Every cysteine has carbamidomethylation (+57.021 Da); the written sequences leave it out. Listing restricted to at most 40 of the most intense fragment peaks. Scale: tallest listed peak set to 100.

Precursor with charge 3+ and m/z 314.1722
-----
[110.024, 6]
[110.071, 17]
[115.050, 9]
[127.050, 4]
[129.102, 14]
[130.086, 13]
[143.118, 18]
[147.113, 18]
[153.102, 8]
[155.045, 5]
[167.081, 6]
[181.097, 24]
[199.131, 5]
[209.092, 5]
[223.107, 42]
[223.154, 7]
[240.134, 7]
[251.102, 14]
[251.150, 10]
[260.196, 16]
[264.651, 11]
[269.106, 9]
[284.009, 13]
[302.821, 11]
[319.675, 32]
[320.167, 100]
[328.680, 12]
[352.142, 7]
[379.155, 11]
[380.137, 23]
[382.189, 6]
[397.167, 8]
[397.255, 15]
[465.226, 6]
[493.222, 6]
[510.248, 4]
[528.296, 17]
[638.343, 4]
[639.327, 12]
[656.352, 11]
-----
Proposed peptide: NGLQMHIK [0.99]
Molecular formula: C40H69N13O11S
Error: -1.3 ppm
Bonds covered: 5 of 7
Taxon: Homo sapiens
Neutral mass: 939.495 Da
Order taken from the database: N1-L3
Fragment annotation:
* 110.071 = imm H
* 129.102 = y1-H2O
* 130.086 = y1-NH3
* 147.113 = y1
* 155.045 = b2-NH3
* 199.131 = y3(2+)
* 223.154 = int HI-CO
* 251.150 = int HI
* 260.196 = y2
* 264.651 = y4(2+)
* 269.106 = int MH
* 320.167 = y5-NH3(2+)
* 328.680 = y5(2+)
* 382.189 = int MHI
* 397.167 = int QMH
* 397.255 = y3
* 510.248 = int LQMH
* 528.296 = y4
* 639.327 = y5-NH3
* 656.352 = y5

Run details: Origin (species): Homo sapiens. Protease: trypsin. The spectra were recorded with HCD fragmentation.